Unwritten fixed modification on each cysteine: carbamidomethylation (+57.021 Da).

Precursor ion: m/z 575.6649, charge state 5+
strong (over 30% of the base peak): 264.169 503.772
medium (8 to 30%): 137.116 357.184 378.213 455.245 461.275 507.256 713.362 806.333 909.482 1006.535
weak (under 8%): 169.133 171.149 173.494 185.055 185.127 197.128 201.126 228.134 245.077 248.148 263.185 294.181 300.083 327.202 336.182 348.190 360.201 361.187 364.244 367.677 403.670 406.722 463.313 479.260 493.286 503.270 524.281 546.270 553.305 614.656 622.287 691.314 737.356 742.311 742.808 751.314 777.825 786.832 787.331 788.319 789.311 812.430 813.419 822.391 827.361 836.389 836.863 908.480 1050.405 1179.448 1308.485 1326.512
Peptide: R(+10)PNEDS(ph)DEDEEK(+8)GAVVPPVHDIYR(+10) - very strong, 99%
Formula: C99[13C]18H181N24[15N]10O47P
Precursor mass error: +0.6 ppm
From protein: Cleavage stimulation factor subunit 3 (CSTF3, Q12996)
Residues the ladder does not order: R1-P2, S6-E8, D9-V15, H20-D21
Labelled peaks: 169.133 [int VP-CO]; 185.127 [y1+]; 197.128 [int VP]; 228.134 [int GAV]; 245.077 [int ED]; 264.169 [b2+]; 294.181 [int VPP]; 327.202 [int GAVV]; 336.182 [y8+++]; 348.190 [y2+]; 357.184 [y5++]; 360.201 [b3-H2O+]; 361.187 [b3-NH3+]; 364.244 [int K(+8)GAV]; 378.213 [b3+]; 403.670 [b7-H3PO4++]; 406.722 [y6++]; 455.245 [y7++]; 461.275 [y3+]; 479.260 [a4+]; 503.772 [y8++]; 507.256 [b4+]; 546.270 [int PPVHD]; 553.305 [y9++]; 614.656 [y16+++]; 622.287 [b5+]; 713.362 [y5+]; 751.314 [b13-H3PO4++]; 786.832 [b14-H3PO4++]; 787.331 [b14-H3PO4++ isotope]; 806.333 [b7-H3PO4+]; 812.430 [y6+]; 909.482 [y7+]; 1006.535 [y8+]; 1050.405 [b9-H3PO4+]; 1179.448 [b10-H3PO4+]; 1308.485 [b11-H3PO4+]

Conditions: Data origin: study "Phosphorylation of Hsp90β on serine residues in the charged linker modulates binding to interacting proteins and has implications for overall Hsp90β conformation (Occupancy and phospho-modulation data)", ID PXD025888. The biological source of the sample is Homo sapiens. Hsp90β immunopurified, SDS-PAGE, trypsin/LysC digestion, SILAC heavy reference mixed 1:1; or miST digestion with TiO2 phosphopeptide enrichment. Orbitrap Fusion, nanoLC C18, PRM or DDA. Data acquired on Orbitrap Fusion.